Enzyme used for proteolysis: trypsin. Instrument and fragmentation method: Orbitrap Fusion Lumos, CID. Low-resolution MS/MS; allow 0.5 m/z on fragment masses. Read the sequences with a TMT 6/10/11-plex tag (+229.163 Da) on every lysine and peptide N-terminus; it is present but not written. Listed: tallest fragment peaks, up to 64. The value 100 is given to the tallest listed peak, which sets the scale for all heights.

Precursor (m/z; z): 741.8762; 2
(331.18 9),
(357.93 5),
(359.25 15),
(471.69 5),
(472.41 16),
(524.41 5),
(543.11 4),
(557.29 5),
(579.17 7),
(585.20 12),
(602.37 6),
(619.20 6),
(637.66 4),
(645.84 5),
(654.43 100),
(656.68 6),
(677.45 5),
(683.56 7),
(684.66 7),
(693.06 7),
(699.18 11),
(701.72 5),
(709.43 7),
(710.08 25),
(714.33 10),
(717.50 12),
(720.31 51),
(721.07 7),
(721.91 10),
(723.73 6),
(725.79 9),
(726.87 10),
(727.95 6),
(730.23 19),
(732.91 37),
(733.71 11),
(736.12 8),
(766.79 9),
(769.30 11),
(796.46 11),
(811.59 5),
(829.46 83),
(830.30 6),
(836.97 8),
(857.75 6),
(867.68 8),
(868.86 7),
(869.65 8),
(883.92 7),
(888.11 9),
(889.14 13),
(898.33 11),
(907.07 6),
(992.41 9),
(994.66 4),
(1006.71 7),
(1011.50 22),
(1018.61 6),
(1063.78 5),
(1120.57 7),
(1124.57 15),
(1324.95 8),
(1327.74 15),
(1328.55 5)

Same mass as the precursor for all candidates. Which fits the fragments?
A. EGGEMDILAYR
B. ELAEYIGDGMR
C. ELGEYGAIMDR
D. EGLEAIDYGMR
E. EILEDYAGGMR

Candidate E, EILEDYAGGMR. Count the b and y ions that match: 4 for A, 7 for B, 5 for C, 3 for D and 13 for E.

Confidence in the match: 99%
Fragment assignments: 654.43: y6 | 829.46: b5 | 732.91: prec-H2O++ | 1011.50: y9 | 472.41: b2 | 359.25: b1 | 1124.57: y10 | 585.20: b3 | 769.30: y7 | 898.33: y8 | 714.33: b4 | 992.41: b6 | 331.18: a1 | 1120.57: b8 | 830.30: b5 isotope | 811.59: b5-H2O | 557.29: a3